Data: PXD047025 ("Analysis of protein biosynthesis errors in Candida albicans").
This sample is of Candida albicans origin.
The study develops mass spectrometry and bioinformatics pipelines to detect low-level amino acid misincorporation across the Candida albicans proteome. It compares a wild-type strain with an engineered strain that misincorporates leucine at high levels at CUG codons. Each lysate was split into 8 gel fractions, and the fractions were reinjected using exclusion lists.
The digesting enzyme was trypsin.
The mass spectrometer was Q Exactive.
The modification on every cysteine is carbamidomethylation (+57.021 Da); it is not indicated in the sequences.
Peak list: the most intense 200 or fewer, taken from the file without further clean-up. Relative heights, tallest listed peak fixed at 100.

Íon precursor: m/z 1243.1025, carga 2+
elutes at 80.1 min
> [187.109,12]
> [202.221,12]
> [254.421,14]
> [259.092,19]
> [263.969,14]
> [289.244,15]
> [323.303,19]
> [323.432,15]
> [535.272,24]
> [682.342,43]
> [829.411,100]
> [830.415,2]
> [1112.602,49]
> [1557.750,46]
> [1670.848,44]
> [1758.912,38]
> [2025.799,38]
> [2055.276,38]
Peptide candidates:
1) VSVEEGQSLADEEGLLFFETSAK, tentative
Measured neutral mass: 2484.190 Da
Explained peaks:
187.109 b2+
259.092 internal EE
535.272 y5+
682.342 y6+
829.411 y7+
830.415 y7+ iso1
1112.602 y10+